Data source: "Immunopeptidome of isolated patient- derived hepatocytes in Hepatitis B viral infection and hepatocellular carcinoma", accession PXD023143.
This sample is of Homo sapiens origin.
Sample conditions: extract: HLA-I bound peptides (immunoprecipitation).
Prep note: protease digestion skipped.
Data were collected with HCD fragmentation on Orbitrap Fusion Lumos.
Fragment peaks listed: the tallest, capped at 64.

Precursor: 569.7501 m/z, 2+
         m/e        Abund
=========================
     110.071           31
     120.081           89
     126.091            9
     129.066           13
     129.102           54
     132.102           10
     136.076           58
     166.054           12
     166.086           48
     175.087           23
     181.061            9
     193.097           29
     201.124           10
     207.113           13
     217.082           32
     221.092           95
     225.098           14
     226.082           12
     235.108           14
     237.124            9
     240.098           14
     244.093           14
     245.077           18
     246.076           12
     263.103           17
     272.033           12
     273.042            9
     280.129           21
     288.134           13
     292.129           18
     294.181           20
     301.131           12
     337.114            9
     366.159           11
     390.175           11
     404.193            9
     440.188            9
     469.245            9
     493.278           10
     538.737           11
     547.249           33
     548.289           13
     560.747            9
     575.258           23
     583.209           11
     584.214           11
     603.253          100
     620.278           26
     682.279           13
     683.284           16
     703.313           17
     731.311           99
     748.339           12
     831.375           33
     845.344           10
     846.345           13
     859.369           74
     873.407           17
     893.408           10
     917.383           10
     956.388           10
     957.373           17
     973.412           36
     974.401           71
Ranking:
1. [Gln->pyro-Glu]-QRDGYQQNF, 99%
Mods: cyclisation to pyroglutamate on the N-terminus
Error: +1.5 ppm
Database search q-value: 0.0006
Protein match: Caprin-1 (CAPRIN1, Q14444)
Species: Homo sapiens
Measured neutral mass: 1137.486 Da
Peak assignments:
- y1, 166.09
- y2, 280.13
- b4, 440.19
- b5, 603.25
- b6, 731.31
- b6^2, 366.16
- b7, 859.37
- b8, 973.41
- y2-17, 263.10
- y3-18, 390.18
- y5-17, 682.28
- b8-17, 956.39
- a5, 575.26
- a6, 703.31
- a7, 831.38
- p-18^2, 560.75
- imm F, 120.08
- imm Y, 136.08